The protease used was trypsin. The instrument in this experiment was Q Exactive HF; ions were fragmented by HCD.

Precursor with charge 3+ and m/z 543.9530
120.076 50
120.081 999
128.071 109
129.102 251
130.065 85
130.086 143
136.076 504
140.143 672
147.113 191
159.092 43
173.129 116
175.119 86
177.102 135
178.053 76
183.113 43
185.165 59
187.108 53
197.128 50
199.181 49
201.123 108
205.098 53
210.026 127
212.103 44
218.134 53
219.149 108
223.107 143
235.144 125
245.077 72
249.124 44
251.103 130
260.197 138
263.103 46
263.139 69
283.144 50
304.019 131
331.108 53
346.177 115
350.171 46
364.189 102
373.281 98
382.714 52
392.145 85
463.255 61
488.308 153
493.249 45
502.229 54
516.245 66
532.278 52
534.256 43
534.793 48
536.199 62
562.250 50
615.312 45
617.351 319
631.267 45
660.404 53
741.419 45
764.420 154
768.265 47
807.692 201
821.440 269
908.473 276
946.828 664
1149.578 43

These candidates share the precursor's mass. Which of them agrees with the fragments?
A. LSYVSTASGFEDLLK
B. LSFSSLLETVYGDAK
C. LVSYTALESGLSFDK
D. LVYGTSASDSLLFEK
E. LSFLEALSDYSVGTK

A fits best. How many b and y ions does each candidate match? 12 for A, 2 for B, 2 for C, 1 for D and 2 for E.

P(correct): 0.99
Marked peaks: 120.081 [imm F], 129.102 [y1-H2O], 130.086 [y1-NH3], 136.076 [imm Y], 147.113 [y1], 173.129 [a2], 177.102 [int(GF-CO)], 183.113 [b2-H2O], 187.108 [int(VS)], 201.123 [b2], 205.098 [int(GF)], 223.107 [int(SY-CO)], 235.144 [int(YV-CO)], 245.077 [int(ED)], 251.103 [int(SY)], 260.197 [y2], 263.139 [int(YV)], 346.177 [b3-H2O], 350.171 [int(SYV)], 364.189 [b3], 373.281 [y3], 382.714 [y6++], 392.145 [int(FED)], 463.255 [b4], 488.308 [y4], 532.278 [b5-H2O], 617.351 [y5], 764.420 [y6], 821.440 [y7], 908.473 [y8], 1149.578 [y11-H2O]